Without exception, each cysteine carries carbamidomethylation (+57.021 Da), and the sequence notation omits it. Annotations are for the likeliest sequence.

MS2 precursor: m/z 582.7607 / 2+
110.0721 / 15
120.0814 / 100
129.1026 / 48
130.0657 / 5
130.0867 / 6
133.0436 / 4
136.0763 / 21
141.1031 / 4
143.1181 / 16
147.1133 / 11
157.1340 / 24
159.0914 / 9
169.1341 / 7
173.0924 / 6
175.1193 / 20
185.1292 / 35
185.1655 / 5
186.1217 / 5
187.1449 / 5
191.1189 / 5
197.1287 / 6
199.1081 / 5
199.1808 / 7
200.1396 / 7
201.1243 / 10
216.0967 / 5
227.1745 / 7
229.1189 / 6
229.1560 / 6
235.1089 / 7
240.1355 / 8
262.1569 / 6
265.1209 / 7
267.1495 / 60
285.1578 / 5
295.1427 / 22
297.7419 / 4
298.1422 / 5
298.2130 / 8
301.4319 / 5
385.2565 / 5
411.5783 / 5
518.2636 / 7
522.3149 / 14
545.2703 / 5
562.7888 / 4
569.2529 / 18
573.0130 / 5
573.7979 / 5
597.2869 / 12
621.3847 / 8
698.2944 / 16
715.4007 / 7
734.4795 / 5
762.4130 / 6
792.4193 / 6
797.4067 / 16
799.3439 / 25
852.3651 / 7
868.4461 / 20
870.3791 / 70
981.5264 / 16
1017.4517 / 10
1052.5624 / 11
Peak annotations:
ion	m/z
y1 +R	175.1193
y4 +FCS	569.2529
y5 +E	698.2944
y6 +T	799.3439
y7 +A	870.3791
y8 +F	1017.4517
b2 +FF	295.1427
y7-H2O	852.3651
a2	267.1495
internal AT	173.0924
immonium F	120.0814
immonium C(cam)	133.0436
Top hit: FFATEFCSR
Match confidence: 0.99
Mods: only the fixed ones | Formula: C53H73N13O15S | Monoisotopic mass: 1163.5070 Da | Explained intensity: 42% | Bond coverage: 6 of 8 | Protein: Lipase (lipf, Q7ZTR9) | Organism: Danio rerio

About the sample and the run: Material from Danio rerio was analysed. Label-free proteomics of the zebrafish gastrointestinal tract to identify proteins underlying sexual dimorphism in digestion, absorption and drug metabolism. Sample conditions: material: gastrointestinal tract. The peptides result from digestion with trypsin. The fragmentation method was HCD, and the measurements were made on Q Exactive HF.